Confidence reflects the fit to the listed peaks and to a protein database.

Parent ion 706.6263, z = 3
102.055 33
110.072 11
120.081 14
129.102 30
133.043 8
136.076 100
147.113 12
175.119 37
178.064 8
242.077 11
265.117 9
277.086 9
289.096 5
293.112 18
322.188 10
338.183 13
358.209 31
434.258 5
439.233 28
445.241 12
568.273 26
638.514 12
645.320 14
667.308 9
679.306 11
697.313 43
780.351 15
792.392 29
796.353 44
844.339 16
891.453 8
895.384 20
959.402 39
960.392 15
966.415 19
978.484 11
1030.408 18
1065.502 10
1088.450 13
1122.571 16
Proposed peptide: KVM(ox)EYEYEADM(ox)EETYR
Reliability: 99%
Modified residues: oxidation on M3 and oxidation on M11 | Error: -1.6 ppm | Intensity explained: 63% | Bonds covered: 10 of 15 | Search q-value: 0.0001 | Source protein: YLP motif-containing protein 1 (Ylpm1, Q9R0I7) | Position in protein: 1135-1150 | Taxon: Mus musculus | Precursor neutral mass: 2116.857 Da | Residues whose order the peaks leave open: K1-Y5, A9-D10
Marked peaks: y1 (175.119), y2 (338.183), y3 (439.233), y4 (568.273), y5 (697.313), y6 (844.339), y8 (1030.408), b5 (667.308), b6 (796.353), b7 (959.402), b8 (1088.450), y5-H2O (679.306), y6-CH4SO (780.351), y8-CH4SO (966.415), TY internal (265.117), M(ox)E internal (277.086), EY internal (293.112), immonium E (102.055), immonium Y (136.076)
Probably mixed in: DSGSSSVFAESPGGK/2 at m/z 706.32, with y1 (147.113), y4 (358.209), y5 (445.241), y7 (645.320), y9 (891.453), y10 (978.484)

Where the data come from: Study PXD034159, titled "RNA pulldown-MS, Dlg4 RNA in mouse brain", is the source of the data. Organism of origin: Mus musculus. The study aims to find brain RNA-binding proteins that prefer m6A-modified RNA. Biotinylated RNA baits from a known m6A site in the Dlg4 (PSD-95) mRNA 3'-UTR, carrying m6A or unmodified A, were used for pulldowns from mouse brain lysate. Enrichment was compared against the A-RNA and no-RNA pulldowns. Recorded for this sample: material: brain lysate; extract: RNA pulldown eluate (biotin elution). The proteins had been digested by trypsin. Spectra from Q Exactive HF.